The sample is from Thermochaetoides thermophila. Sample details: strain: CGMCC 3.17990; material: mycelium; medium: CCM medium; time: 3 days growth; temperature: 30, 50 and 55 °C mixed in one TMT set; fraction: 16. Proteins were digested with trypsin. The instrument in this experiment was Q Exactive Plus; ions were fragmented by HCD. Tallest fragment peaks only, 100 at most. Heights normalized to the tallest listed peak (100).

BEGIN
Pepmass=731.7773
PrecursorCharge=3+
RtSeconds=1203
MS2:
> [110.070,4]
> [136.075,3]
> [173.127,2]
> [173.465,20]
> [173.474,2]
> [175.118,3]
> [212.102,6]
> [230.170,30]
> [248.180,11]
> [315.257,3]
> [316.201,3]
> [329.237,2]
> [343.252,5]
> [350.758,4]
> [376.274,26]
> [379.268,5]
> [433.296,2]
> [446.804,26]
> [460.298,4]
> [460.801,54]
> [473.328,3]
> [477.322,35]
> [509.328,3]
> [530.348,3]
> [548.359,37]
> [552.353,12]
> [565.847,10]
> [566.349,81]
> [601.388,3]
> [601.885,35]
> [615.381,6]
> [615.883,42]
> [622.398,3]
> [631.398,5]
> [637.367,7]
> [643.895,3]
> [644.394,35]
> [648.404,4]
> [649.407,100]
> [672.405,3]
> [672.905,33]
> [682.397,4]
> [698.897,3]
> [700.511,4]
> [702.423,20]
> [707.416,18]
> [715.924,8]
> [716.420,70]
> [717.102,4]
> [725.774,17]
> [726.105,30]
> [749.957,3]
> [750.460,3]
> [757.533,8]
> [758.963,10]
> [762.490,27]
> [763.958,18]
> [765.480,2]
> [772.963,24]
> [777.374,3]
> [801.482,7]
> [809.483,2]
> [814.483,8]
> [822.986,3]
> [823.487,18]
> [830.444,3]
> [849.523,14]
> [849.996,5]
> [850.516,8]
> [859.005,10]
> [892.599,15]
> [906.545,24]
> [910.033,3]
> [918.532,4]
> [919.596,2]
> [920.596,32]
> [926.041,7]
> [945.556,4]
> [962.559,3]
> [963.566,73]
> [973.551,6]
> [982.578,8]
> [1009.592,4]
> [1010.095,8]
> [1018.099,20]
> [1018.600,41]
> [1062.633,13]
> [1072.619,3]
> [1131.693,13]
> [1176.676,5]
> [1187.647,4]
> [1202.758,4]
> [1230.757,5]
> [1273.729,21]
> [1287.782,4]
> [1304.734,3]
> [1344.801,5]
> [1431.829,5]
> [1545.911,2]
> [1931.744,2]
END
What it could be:
1. [+229.1629]-LK[+229.1629]GYPNVGGSITATK[+229.1629] (prob. 0.99)
Chemical formula: C91[13C]12H172N21[15N]3O27 | Matched intensity: 75% | Backbone bonds with an ion: 14 of 14 | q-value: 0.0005 | From protein: mRNA export factor GLE2 (GLE2, G0SEA3) | Location: 293-307 | Taxon: Chaetomium thermophilum | Neutral mass: 2192.310 Da | Residues the ladder does not order: none
Annotated peaks: 649.407 -> y4+ | 566.349 -> b6++ | 963.566 -> y8+ | 716.420 -> b10++ | 460.801 -> b4++ | 615.883 -> b7++ | 548.359 -> y3+ | 644.394 -> b8++ | 477.322 -> y2+ | 672.905 -> b9++ | 920.596 -> b4+ | 230.170 -> tag ion | 726.105 -> precursor-NH3+++ | 762.490 -> y5+ | 376.274 -> y1+ | 772.963 -> b11++ | 906.545 -> y7+ | 1273.729 -> y11+ | 823.487 -> b12++ | 763.958 -> b11-H2O++ | 707.416 -> b10-H2O++ | 725.774 -> precursor-H2O+++ | 892.599 -> a4+ | 849.523 -> y6+ | 1131.693 -> b6+ | 1062.633 -> y9+ | 859.005 -> b13++ | 814.483 -> b12-H2O++ | 757.533 -> b3+ | 637.367 -> y11++ | 926.041 -> y14++ | 212.102 -> internal PN | 631.398 -> y4-H2O+ | 1176.676 -> y10+ | 343.252 -> b1+ | 1230.757 -> b7+ | 849.996 -> b13-H2O++ | 1344.801 -> b9+ | 379.268 -> b3++ | 1431.829 -> b10+ | 350.758 -> b2++ | 700.511 -> b2+ | 1287.782 -> b8+ | 945.556 -> y8-H2O+ | 460.298 -> y2-NH3+ | 1202.758 -> a7+ | 530.348 -> y3-H2O+ | 509.328 -> b5++ | 136.075 -> imm Y | 315.257 -> a1+ | 316.201 -> y4-H2O++